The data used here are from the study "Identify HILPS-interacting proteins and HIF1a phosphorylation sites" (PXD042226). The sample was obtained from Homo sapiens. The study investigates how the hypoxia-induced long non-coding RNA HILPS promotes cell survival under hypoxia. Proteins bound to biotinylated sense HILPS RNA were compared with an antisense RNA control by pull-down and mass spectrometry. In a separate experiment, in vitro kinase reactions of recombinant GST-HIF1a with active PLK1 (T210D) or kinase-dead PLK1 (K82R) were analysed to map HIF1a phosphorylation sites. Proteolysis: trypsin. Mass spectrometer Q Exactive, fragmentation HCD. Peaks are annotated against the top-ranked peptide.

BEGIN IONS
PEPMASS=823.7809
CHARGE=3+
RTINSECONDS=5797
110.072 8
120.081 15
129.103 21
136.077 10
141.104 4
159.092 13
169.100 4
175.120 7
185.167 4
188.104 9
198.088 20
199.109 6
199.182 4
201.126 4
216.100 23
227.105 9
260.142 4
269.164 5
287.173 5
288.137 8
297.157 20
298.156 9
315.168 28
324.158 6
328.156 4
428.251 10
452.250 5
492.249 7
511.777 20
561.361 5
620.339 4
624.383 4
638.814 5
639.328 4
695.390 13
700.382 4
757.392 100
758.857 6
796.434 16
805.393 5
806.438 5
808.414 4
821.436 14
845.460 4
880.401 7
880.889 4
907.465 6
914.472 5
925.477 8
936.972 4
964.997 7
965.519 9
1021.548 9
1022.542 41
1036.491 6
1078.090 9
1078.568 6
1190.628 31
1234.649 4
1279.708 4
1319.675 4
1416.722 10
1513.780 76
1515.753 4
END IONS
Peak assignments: 175.120 [y1], 695.390 [y5], 796.434 [y6], 925.477 [y7], 1022.542 [y8], 511.777 [y8²⁺], 1190.628 [y10], 1319.675 [y11], 1416.722 [y12], 1513.780 [y13], 757.392 [y13²⁺], 821.436 [y14²⁺], 914.472 [y15²⁺], 964.997 [y16²⁺], 1021.548 [y17²⁺], 1078.090 [y18²⁺], 216.100 [b2], 315.168 [b3], 428.251 [b4], 1279.708 [b11], 907.465 [y7-H2O], 198.088 [b2-H2O], 297.157 [b3-H2O], 624.383 [b6-H2O], 188.104 [a2], 287.173 [a3], 141.104 [internal PA-CO], 169.100 [internal PA], 199.109 [internal TP], 201.126 [internal TV], 227.105 [internal PE], 260.142 [internal TW-CO], 288.137 [internal TW], 324.158 [internal PPE], 452.250 [internal KPPE], 492.249 [internal PPEPA], 120.081 [imm(F)], 136.077 [imm(Y)], 159.092 [imm(W)]
Proposed peptide: NTVLLTWKPPEPAPETPFIYR
Match probability: 0.99
Elemental formula: C118H177N27O31
Monoisotopic mass: 2468.3104 Da
Precursor mass error: +4.2 ppm
Matched intensity: 80%
Organism: Homo sapiens
Precursor neutral mass: 2468.321 Da
Order taken from the database: N1-T2, P12-A13, P17-Y20